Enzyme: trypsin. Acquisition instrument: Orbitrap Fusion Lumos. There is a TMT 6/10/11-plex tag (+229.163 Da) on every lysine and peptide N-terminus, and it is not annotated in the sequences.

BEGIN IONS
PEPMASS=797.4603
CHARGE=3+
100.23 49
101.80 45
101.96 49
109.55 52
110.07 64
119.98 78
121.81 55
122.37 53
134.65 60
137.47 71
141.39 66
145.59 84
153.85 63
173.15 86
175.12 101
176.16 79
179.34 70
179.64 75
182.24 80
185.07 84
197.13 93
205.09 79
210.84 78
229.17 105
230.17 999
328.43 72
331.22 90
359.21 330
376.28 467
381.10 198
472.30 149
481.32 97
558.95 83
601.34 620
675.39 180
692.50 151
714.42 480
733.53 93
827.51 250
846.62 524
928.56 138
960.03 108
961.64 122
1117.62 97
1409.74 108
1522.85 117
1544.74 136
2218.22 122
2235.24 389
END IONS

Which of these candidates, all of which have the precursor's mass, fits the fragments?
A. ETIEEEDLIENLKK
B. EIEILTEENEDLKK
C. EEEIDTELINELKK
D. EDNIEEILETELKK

Option B: EIEILTEENEDLKK. Matched fragment ions of the b and y series: 5 for A, 13 for B, 5 for C and 5 for D.

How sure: very strong
Fragment assignments:
376.28  y1+
733.53  y2+
846.62  y3+
961.64  y4+
481.32  y4++
960.03  y12++
359.21  b1+
472.30  b2+
601.34  b3+
714.42  b4+
827.51  b5+
928.56  b6+
1544.74  b11+
331.22  a1+
230.17  tag ion